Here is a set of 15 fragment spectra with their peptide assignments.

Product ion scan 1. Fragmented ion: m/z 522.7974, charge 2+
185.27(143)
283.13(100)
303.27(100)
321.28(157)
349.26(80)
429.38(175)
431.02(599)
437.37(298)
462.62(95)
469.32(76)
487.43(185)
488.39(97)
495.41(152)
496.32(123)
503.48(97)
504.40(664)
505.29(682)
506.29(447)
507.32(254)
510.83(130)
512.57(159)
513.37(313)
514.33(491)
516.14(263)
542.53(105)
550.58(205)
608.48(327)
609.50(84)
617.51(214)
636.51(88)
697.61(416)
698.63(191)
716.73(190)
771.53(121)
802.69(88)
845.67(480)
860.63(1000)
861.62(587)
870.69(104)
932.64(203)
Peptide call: ALYFLYVR (0.99)
Assigned peaks: b2 at 185.27 | y5 2+ at 349.26 | y6 2+ at 431.02 | y3 at 437.37 | y7 2+ at 487.43 | b4 at 495.41 | parent-H2O 2+ at 513.37 | y4 at 550.58 | b5 at 608.48 | b5 M+1 at 609.50 | y5 at 697.61 | y5 M+1 at 698.63 | b6 at 771.53 | y6 at 860.63 | y6 M+1 at 861.62 | b7 at 870.69

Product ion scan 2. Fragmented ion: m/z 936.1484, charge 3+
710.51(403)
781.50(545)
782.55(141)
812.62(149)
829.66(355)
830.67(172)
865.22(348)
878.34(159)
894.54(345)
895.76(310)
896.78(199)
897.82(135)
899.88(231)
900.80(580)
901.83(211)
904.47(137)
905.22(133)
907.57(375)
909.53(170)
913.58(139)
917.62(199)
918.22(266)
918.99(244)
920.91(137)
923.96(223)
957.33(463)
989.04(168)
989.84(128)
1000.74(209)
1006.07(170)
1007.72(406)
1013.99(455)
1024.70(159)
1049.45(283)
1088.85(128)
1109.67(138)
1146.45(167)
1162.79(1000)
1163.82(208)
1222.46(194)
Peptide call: IIMSAGVSAGIDSNLEVAALLADETM[+15.9949]AK (0.90)
Assigned peaks: y6 at 710.51 | y7 at 781.50 | y7 M+1 at 782.55 | b9-H2O at 812.62 | b17 2+ at 829.66 | b18 2+ at 865.22 | y8 at 894.54 | b19 2+ at 900.80 | b20 2+ at 957.33 | b11 at 1000.74 | y9 at 1007.72 | b21 2+ at 1013.99 | y20 2+ at 1024.70 | b22 2+ at 1049.45 | y23 2+ at 1146.45

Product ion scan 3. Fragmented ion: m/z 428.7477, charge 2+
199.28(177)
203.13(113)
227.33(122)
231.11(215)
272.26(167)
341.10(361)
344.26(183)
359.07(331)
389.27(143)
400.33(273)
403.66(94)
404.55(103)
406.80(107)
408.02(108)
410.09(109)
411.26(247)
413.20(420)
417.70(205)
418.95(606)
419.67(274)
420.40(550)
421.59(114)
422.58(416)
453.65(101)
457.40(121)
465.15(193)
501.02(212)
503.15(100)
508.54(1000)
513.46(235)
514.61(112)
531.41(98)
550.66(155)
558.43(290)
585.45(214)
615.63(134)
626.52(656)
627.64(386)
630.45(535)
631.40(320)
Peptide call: TELLQPR (0.95)
Assigned peaks: a2 at 203.13 | b2 at 231.11 | y2 at 272.26 | b3 at 344.26 | y3 at 400.33 | b4 at 457.40 | y4 at 513.46 | b5 at 585.45 | y5 at 626.52

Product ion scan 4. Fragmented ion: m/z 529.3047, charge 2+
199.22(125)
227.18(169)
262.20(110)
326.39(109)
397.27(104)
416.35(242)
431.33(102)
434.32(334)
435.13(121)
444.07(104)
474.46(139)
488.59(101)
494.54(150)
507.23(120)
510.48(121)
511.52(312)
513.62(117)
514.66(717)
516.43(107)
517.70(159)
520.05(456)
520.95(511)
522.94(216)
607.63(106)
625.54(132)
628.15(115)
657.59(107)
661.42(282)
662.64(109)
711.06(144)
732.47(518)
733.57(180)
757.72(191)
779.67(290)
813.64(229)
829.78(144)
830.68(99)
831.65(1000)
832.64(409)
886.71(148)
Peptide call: LLVANIGDSR (0.95)
Assigned peaks: a2 at 199.22 | b2 at 227.18 | y2 at 262.20 | b3 at 326.39 | b4 at 397.27 | y8 2+ or y4-H2O at 416.35 | y4 at 434.32 | y4 M+1 at 435.13 | b5 at 511.52 | parent-H2O 2+ at 520.05 | y6 at 661.42 | y7 at 732.47 | y7 M+1 at 733.57 | y8 at 831.65 | y8 M+1 at 832.64

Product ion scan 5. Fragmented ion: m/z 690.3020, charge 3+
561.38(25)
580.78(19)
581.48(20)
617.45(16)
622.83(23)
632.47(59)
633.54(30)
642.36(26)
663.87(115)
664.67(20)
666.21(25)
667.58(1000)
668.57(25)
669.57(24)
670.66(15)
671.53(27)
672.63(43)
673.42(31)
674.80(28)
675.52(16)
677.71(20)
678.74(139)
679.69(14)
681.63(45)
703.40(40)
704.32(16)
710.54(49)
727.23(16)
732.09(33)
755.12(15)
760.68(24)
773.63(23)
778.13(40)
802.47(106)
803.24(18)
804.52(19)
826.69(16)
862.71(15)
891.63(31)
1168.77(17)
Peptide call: ASEEEASSAASSASTAAQEER (0.90)
Assigned peaks: y4 at 561.38 | y5 at 632.47 | y6 at 703.40 | b16-H2O 2+ at 710.54

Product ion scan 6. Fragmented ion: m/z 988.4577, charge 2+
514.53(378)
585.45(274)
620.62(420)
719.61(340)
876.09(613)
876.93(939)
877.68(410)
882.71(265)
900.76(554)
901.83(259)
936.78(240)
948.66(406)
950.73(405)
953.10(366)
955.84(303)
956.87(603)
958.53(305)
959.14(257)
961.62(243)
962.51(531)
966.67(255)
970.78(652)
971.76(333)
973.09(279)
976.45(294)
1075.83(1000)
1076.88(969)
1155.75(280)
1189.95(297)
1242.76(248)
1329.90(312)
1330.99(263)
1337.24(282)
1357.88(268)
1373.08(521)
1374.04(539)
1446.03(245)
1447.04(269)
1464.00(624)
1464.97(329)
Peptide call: AEDALM[+15.9949]SSYGSEVFGLQR (0.90)
Assigned peaks: y5 at 620.62 | y6 at 719.61 | y17 2+ at 953.10 | b9-H2O at 966.67 | y10 at 1155.75 | y11 at 1242.76 | y12 at 1329.90 | y12 M+1 at 1330.99

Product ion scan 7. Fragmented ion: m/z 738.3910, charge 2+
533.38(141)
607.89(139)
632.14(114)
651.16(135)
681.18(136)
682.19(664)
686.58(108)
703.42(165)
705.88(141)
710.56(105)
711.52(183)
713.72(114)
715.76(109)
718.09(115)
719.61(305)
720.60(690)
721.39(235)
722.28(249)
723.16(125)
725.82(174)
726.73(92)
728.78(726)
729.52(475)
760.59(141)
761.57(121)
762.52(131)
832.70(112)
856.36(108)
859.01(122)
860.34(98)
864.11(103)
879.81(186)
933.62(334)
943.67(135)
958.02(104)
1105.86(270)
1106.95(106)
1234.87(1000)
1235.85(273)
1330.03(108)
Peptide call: IKEGDTLWGLSEK (0.99)
Assigned peaks: y5 at 533.38 | y12 2+ at 682.19 | y6 at 719.61 | parent-H2O 2+ at 729.52 | y7 at 832.70 | y8 at 933.62 | b8 at 943.67 | y10 at 1105.86 | y10 M+1 at 1106.95 | y11 at 1234.87 | y11 M+1 at 1235.85 | b12 at 1330.03

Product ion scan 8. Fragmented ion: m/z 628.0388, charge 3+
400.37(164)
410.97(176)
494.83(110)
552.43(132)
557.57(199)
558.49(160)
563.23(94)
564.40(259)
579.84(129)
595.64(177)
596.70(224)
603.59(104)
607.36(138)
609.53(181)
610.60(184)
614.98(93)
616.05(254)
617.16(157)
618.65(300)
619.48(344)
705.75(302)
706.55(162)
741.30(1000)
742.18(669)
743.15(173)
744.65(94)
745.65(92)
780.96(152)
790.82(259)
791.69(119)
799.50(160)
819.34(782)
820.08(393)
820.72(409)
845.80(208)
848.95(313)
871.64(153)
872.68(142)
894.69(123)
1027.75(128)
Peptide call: SVVLRPLEPAPVQHLAR (0.90)
Assigned peaks: y7 2+ or y11 3+ at 410.97 | y9 2+ at 494.83 | y11 2+ at 616.05 | b15 2+ at 819.34 | y7 at 820.72 | y15 2+ at 848.95 | b8 at 894.69

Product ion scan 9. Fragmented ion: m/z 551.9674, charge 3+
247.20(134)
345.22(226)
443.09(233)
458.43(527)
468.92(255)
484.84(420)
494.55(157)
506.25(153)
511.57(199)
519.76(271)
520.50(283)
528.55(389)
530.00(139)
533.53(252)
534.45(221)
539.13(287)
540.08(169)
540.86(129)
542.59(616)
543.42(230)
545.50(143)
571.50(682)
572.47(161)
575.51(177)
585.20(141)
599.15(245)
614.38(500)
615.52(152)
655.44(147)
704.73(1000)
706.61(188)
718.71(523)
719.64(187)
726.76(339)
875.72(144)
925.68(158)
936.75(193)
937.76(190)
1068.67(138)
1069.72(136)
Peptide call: FVKPSFDDFILPTK (0.90)
Assigned peaks: b2 at 247.20 | y3 at 345.22 | y4 at 458.43 | b8 2+ at 468.92 | b9-H2O 2+ at 533.53 | b9 2+ at 542.59 | y5 at 571.50 | y5 M+1 at 572.47 | b10 2+ at 599.15 | b11 2+ at 655.44 | y12 2+ at 704.73 | b6 at 706.61 | y6 at 718.71 | y6 M+1 at 719.64 | b8 at 936.75

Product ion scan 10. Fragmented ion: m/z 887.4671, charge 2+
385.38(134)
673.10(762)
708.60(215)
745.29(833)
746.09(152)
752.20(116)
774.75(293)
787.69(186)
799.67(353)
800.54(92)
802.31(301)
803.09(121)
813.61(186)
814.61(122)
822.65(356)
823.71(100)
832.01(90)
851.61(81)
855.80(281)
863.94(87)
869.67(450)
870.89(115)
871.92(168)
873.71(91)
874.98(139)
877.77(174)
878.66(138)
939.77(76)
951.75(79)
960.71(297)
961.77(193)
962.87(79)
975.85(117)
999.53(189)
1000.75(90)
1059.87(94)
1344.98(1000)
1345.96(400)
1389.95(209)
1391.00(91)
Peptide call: ISASAPTM[+15.9949]LSPM[+15.9949]GLPLR (0.90)
Assigned peaks: y3 at 385.38 | y12 2+ at 673.10 | y13 2+ at 708.60 | y14 2+ at 752.20 | y15 2+ at 787.69 | y7 at 799.67 | y7 M+1 at 800.54 | y8-NH3 at 869.67 | b10 at 975.85 | y9 at 999.53 | y12 at 1344.98 | y12 M+1 at 1345.96 | b14 at 1389.95 | b14 M+1 at 1391.00

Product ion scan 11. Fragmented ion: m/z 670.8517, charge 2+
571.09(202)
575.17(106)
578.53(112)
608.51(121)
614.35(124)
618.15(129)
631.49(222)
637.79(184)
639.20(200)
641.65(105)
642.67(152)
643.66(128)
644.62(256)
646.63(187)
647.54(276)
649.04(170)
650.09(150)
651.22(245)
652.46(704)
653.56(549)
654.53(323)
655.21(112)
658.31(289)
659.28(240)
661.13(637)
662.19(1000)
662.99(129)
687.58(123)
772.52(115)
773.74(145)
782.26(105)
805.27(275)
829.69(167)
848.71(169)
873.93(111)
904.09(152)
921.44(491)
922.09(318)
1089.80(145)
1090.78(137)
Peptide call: NHFIAAGTPADVK (0.90)
Assigned peaks: parent-H2O 2+ at 662.19

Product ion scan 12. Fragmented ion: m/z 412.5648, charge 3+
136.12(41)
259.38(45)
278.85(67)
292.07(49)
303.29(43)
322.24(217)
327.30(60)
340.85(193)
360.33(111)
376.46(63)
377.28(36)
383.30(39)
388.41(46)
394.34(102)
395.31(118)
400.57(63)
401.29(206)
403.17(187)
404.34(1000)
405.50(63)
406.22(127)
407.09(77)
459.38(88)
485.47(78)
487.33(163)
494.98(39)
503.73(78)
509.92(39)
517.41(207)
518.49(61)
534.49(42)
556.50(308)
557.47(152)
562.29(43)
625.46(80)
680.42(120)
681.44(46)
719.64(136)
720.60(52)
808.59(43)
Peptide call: KWAVAYLDAAK (0.98)
Assigned peaks: immonium Y at 136.12 | y5 2+ at 259.38 | b5 2+ at 278.85 | y6 2+ at 340.85 | b6 2+ at 360.33 | y7 2+ at 376.46 | y4 at 404.34 | y4 M+1 at 405.50 | b4 at 485.47 | b9 2+ at 509.92 | y5 at 517.41 | y5 M+1 at 518.49 | b5 at 556.50 | b5 M+1 at 557.47 | y6 at 680.42 | y6 M+1 at 681.44 | b6 at 719.64 | b6 M+1 at 720.60

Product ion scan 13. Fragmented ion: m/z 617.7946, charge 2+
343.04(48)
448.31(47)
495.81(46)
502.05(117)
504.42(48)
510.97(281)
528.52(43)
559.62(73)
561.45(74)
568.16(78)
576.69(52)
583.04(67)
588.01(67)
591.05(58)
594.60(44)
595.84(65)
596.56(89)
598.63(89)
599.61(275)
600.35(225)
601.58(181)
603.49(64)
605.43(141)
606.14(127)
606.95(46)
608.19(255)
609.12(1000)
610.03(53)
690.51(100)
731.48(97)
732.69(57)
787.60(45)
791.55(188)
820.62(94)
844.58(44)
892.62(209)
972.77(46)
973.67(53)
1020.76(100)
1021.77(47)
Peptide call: DVQTTEIDEGK (0.99)
Assigned peaks: y4 at 448.31 | y9-H2O 2+ at 502.05 | y9 2+ at 510.97 | b5-NH3 at 528.52 | y5 at 561.45 | parent-H2O 2+ at 609.12 | y6 at 690.51 | b7 at 787.60 | y7 at 791.55 | y8 at 892.62 | y9 at 1020.76 | y9 M+1 at 1021.77

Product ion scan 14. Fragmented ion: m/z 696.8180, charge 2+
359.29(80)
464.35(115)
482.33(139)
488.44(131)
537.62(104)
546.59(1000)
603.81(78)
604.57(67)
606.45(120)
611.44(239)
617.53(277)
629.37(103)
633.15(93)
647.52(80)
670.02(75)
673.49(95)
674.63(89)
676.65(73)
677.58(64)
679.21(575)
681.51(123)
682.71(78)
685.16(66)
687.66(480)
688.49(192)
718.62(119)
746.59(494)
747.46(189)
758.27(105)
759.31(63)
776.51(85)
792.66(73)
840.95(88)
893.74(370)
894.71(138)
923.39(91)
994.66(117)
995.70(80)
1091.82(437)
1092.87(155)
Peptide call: EGDPTFEEELAR (0.99)
Assigned peaks: y3 at 359.29 | b5-H2O at 482.33 | y4 at 488.44 | y9-H2O 2+ at 537.62 | y9 2+ at 546.59 | y5 at 617.53 | b6-H2O at 629.37 | b6 at 647.52 | parent-H2O 2+ at 687.66 | y6 at 746.59 | y6 M+1 at 747.46 | b7 at 776.51 | y7 at 893.74 | y7 M+1 at 894.71 | y8 at 994.66 | y8 M+1 at 995.70 | y9 at 1091.82 | y9 M+1 at 1092.87

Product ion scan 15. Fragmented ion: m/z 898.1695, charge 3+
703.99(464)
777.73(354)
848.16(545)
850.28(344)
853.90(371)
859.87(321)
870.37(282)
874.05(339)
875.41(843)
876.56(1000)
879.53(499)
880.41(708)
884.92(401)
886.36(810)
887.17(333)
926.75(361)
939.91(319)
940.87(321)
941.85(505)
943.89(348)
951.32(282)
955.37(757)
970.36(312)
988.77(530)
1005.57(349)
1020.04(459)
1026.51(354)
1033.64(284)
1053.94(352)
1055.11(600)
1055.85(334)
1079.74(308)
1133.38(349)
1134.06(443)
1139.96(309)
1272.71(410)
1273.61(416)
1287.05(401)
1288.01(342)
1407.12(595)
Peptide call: KSGGLLGGIVSGLFPDDPLELNPVLGK (0.90)
Assigned peaks: y13 2+ at 703.99 | y14 2+ at 777.73 | b21 2+ at 1033.64 | y10 at 1079.74 | b14 at 1287.05 | b14 M+1 at 1288.01 | y13 at 1407.12

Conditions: In terms of species, the sample is from Selaginella moellendorffii. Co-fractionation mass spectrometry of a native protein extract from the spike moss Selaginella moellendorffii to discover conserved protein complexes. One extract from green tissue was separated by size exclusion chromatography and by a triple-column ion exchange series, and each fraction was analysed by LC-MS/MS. The protein sample was treated with trypsin for digestion. Measurements were performed with Orbitrap Fusion Lumos as the instrument. Expect fragment mass errors of up to 0.5 m/z.